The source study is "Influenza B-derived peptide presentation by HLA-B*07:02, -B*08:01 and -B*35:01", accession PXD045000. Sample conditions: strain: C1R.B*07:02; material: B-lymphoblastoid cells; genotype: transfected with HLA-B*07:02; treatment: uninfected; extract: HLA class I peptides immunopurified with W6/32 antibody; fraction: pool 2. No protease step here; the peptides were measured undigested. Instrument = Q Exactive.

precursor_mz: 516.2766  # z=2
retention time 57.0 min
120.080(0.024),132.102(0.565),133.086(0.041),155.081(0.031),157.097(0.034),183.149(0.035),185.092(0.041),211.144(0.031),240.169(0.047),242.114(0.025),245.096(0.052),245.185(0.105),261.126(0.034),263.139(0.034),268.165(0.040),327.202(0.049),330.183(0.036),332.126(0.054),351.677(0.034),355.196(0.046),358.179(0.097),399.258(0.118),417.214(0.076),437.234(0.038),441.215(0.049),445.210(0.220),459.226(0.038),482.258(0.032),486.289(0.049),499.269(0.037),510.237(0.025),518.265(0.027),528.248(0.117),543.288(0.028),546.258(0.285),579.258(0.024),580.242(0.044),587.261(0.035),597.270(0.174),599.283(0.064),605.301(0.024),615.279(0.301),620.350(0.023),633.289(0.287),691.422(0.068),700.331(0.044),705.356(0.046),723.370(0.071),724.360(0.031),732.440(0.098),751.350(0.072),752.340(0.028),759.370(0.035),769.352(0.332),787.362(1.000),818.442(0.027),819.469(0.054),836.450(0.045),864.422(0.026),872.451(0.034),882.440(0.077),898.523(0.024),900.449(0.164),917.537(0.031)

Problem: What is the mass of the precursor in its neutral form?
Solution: 1030.539 Da [(m/z − 1.00728) × 2].

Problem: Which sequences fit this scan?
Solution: SPM(+15.99)ITSPGIL
Probability: 99%

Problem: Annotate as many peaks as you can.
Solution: 787.362 b8 | 132.102 y1 | 769.352 b8-H2O | 615.279 b6-H2O | 633.289 b6 | 546.258 b5 | 445.210 b4 | 900.449 b9 | 399.258 y4 | 528.248 b5-H2O | 245.185 y2 | 358.179 int(PM(+15.99)I) | 882.440 b9-H2O | 417.214 a4 | 723.370 b8-CH4SO | 332.126 b3 | 245.096 int(PM(+15.99)) | 486.289 y5 | 355.196 int(SPGI) | 836.450 b9-CH4SO | 185.092 b2 | 268.165 int(PGI) | 459.226 int(PM(+15.99)IT) | 759.370 a8 | 157.097 a2 | 261.126 int(M(+15.99)I) | 872.451 a9 | 482.258 b5-CH4SO | 155.081 int(PG) | 518.265 a5 | 242.114 int(SPG)

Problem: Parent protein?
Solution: Neurogenic locus notch homolog protein 2 (NOTCH2, Q04721), residues 2167 to 2176.

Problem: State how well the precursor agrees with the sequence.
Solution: m/z calculated: 516.2757. Resulting error: +1.7 ppm.

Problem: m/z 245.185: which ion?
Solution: Peak m/z 245.185 -> y2: the last 2 residues (IL), charge 1+.